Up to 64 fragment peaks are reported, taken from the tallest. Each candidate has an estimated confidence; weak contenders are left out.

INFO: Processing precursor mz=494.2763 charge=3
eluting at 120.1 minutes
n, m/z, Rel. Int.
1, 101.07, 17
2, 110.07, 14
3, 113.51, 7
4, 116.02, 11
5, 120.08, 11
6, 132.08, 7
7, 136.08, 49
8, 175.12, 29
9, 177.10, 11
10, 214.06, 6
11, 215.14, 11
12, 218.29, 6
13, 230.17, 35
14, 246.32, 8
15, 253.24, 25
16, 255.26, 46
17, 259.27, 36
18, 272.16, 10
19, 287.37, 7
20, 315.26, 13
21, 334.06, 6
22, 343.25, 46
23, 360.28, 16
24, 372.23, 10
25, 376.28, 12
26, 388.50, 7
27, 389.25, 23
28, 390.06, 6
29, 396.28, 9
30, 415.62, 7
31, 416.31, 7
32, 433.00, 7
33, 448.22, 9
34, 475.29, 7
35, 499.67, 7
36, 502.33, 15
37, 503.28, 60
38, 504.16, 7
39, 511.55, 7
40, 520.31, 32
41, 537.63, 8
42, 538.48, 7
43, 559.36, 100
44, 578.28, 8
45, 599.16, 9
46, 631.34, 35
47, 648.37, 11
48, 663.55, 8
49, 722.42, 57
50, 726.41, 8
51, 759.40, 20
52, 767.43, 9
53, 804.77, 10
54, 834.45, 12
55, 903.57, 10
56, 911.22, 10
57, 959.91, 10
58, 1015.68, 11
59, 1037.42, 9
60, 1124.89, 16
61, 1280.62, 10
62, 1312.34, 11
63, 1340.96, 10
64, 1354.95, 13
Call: [TMT6plex]-LC[Carbamidomethyl]QQYGLTLR
Estimated confidence: very strong, 99%
Modifications: a TMT 6/10/11-plex tag on the N-terminus and carbamidomethylation on C2 | Formula: C62[13C]4H110N17[15N]O18S | Theoretical neutral mass: 1479.8071 Da | Error: -0.0 ppm | Intensity explained: 50% | Bond coverage: 8 of 9 | Organism: Mytilus galloprovincialis | Measured neutral mass: 1479.807 Da
Assignments: 101.07 immonium Q, 136.08 immonium Y, 175.12 y1, 215.14 internal-LT, 230.17 whole tag, 272.16 internal-GLT, 315.26 a1, 343.25 b1, 372.23 y3-NH3, 389.25 y3, 475.29 a2, 502.33 y4, 503.28 b2, 559.36 y5, 631.34 b3, 722.42 y6, 759.40 b4

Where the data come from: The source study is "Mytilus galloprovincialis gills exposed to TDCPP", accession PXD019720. The sample material stems from Mytilus galloprovincialis. Experimental condition: run type: fraction series; material: gills; mixed conditions: control, solvent control (acetone) and TDCPP 10 µg/L at 7 and 28 days; extract: high pH reversed-phase peptide fraction; fraction: fraction 6. enzyme=trypsin. Data were collected on LTQ Orbitrap Elite.